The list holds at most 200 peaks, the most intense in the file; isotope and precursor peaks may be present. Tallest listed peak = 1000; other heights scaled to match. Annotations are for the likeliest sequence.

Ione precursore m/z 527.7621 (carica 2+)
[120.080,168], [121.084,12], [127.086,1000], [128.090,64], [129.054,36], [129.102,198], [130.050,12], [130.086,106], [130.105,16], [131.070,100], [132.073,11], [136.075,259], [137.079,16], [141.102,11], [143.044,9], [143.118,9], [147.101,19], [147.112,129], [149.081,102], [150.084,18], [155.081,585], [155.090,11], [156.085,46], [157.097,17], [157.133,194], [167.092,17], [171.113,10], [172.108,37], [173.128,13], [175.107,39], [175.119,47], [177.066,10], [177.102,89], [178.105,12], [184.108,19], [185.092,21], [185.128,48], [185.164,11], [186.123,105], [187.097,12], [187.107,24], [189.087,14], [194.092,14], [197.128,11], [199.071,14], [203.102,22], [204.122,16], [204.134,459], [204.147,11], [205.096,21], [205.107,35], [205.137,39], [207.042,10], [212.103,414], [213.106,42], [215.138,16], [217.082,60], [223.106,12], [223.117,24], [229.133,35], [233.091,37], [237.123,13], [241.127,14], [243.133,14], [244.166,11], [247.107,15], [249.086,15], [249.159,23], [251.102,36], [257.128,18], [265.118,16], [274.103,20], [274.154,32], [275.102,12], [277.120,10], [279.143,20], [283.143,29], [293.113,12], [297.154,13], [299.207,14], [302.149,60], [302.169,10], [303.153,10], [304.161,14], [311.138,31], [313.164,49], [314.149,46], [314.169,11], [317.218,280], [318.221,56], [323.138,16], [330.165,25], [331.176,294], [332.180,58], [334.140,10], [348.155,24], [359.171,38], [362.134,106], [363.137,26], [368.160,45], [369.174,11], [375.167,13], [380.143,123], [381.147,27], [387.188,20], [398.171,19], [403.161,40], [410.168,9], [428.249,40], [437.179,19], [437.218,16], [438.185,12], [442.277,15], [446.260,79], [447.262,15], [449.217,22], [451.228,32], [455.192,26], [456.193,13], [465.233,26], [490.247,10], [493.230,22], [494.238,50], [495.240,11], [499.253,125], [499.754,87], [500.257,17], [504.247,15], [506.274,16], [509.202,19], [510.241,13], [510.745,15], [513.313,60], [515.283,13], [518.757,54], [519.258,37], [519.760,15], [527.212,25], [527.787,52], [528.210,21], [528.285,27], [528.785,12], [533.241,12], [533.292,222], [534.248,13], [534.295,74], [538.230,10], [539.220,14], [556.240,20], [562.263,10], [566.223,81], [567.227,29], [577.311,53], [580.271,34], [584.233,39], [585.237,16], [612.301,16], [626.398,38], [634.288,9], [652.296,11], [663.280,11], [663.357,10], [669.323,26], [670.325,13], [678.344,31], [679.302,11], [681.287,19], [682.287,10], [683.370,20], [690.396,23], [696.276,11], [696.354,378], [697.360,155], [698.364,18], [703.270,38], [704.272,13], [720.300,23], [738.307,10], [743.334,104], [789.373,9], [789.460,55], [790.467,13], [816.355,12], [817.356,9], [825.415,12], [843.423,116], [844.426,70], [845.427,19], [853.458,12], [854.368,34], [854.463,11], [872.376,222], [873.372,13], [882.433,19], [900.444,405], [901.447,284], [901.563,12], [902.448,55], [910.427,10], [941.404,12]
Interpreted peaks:
m/z 147.112: y(1)
m/z 204.134: y(2)
m/z 317.218: y(3)
m/z 446.260: y(4)
m/z 533.292: y(5)
m/z 696.354: y(6)
m/z 843.423: y(7)
m/z 900.444: y(8)
m/z 499.253: y(9)++
m/z 155.081: b(2)
m/z 212.103: b(3)
m/z 359.171: b(4)
m/z 738.307: b(7)
m/z 129.102: y(1)-H2O
m/z 130.086: y(1)-NH3
m/z 186.123: y(2)-H2O
m/z 187.107: y(2)-NH3
m/z 299.207: y(3)-H2O
m/z 428.249: y(4)-H2O
m/z 515.283: y(5)-H2O
m/z 678.344: y(6)-H2O
m/z 825.415: y(7)-H2O
m/z 882.433: y(8)-H2O
m/z 490.247: y(9)-H2O++
m/z 194.092: b(3)-H2O
m/z 720.300: b(7)-H2O
m/z 127.086: a(2)
m/z 184.108: a(3)
m/z 331.176: a(4)
m/z 518.757: precursor-H2O++
m/z 143.118: int(IG-CO)
m/z 171.113: int(IG)
m/z 177.102: int(GF-CO)
m/z 189.087: int(SE-CO)
m/z 199.071: int(SE-H2O)
m/z 205.096: int(GF)
m/z 215.138: int(EI-CO)
m/z 217.082: int(SE)
m/z 223.106: int(YS-CO)
m/z 233.091: int(YS-H2O)
m/z 243.133: int(EI)
m/z 251.102: int(YS)
m/z 283.143: int(FY-CO)
m/z 302.149: int(PGF)
m/z 311.138: int(FY)
m/z 330.165: int(SEI)
m/z 362.134: int(YSE-H2O)
m/z 368.160: int(GFY)
m/z 380.143: int(YSE)
m/z 387.188: int(SEIG)
m/z 398.171: int(FYS)
m/z 455.192: int(GFYS)
m/z 493.230: int(YSEI)
m/z 527.212: int(FYSE)
m/z 681.287: int(PGFYSE)
m/z 120.080: imm. F
m/z 136.075: imm. Y
m/z 121.084: imm. F iso1
m/z 128.090: a(2) iso1
m/z 130.105: y(1)-H2O iso1
m/z 137.079: imm. Y iso1
m/z 156.085: b(2) iso1
m/z 178.105: int(GF-CO) iso1
m/z 213.106: b(3) iso1
m/z 303.153: int(PGF) iso1
m/z 318.221: y(3) iso1
m/z 332.180: a(4) iso1
m/z 363.137: int(YSE-H2O) iso1
m/z 381.147: int(YSE) iso1
m/z 447.262: y(4) iso1
m/z 456.193: int(GFYS) iso1
m/z 499.754: y(9)++ iso1
m/z 500.257: y(9)++ iso2
m/z 519.258: precursor-H2O++ iso1
m/z 519.760: precursor-H2O++ iso2
m/z 534.295: y(5) iso1
m/z 682.287: int(PGFYSE) iso1
m/z 697.360: y(6) iso1
m/z 698.364: y(6) iso2
m/z 844.426: y(7) iso1
m/z 845.427: y(7) iso2
m/z 901.447: y(8) iso1
m/z 902.448: y(8) iso2
Likeliest peptide: GPGFYSEIGK - confident, 99%
Mods: none
Theoretical neutral mass: 1053.5131 Da
Precursor error: -3.3 ppm
Intensity explained: 72%
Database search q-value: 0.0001
Order not shown by the fragments: none

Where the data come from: Organism(s): Marchantia polymorpha. The proteins had been digested by trypsin. Setup: Orbitrap Exploris 480, HCD.